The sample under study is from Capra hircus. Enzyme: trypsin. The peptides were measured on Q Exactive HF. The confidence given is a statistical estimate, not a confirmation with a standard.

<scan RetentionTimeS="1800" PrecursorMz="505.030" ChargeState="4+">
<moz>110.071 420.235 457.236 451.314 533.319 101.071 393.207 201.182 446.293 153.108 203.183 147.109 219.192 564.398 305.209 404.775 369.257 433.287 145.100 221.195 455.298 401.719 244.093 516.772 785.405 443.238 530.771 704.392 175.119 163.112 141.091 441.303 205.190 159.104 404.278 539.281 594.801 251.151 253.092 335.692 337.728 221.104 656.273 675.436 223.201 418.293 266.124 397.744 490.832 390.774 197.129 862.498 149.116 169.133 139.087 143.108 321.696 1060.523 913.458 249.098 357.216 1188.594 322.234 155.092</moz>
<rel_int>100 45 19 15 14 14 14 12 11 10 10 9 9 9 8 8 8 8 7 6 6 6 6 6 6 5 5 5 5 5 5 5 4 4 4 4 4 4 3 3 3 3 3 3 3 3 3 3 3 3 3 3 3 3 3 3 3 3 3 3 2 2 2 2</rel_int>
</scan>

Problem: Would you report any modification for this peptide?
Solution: Yes, namely an iTRAQ 8-plex tag on the N-terminus and an iTRAQ 8-plex tag on K11.

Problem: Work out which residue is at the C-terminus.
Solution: Lysine, i.e. K.

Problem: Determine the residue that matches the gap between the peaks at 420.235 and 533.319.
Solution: A difference of 113.084 is observed; it matches leucine or isoleucine (L/I), residue mass 113.084.

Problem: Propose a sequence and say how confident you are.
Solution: {"[iTRAQ8plex]-DLHDQFQHQLK[iTRAQ8plex]": 0.99}

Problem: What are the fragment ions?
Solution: 101.071 = imm Q | 110.071 = imm H | 244.093 = internal DQ | 253.092 = internal HD | 266.124 = internal QH | 305.209 = whole tag | 335.692 = b3^2 | 393.207 = b4^2 | 420.235 = b1 | 451.314 = y1 | 457.236 = b5^2 | 530.771 = b6^2 | 533.319 = b2 | 564.398 = y2 | 594.801 = b7^2 | 675.436 = y3-NH3 | 785.405 = b4 | 913.458 = b5 | 1060.523 = b6 | 1188.594 = b7

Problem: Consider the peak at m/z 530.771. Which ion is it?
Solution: Identity of m/z 530.771: b6^2 - the first 6 residues (DLHDQF), charge 2+.

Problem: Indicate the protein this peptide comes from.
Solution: Vacuolar protein sorting-associated protein 11 homolog (VPS11, A0A452ET33), residues 879 to 889.

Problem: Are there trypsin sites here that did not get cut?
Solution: No site was missed.